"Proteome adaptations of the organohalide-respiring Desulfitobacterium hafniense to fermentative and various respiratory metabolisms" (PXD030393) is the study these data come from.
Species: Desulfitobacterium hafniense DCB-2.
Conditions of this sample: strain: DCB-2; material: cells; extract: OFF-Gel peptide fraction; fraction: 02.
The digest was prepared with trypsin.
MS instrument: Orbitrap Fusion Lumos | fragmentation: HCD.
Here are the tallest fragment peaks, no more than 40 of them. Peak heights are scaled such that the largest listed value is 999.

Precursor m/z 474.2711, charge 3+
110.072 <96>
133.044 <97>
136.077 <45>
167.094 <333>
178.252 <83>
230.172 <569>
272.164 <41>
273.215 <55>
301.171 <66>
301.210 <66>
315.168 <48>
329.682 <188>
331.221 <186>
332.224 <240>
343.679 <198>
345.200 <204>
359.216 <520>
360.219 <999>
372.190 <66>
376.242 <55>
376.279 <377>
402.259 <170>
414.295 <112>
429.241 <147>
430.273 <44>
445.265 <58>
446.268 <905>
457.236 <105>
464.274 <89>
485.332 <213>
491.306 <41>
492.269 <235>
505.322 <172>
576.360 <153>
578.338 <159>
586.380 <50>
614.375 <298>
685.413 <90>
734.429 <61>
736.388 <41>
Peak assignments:
- 376.279: y1 +K[TMT6plex]
- 505.322: y2 +E
- 576.360: y3 +A
- 736.388: y4 +C[Carbamidomethyl]
- 301.210: b1 +[TMT6plex]-A
- 414.295: b2 +L
- 485.332: b3 +A
- 614.375: b4 +E
- 685.413: b5 +A
- 273.215: a1
- 586.380: a4
- 133.044: imm(C(cam))
- 230.172: intact tag
Match: [TMT6plex]-ALAEAC[Carbamidomethyl]AEK[TMT6plex]
Probability correct: 0.99
Chemical formula: C55[13C]8H107N13[15N]2O19S
Matched intensity: 30%
Backbone bonds with an ion: 8 of 8
Order not shown by the fragments: none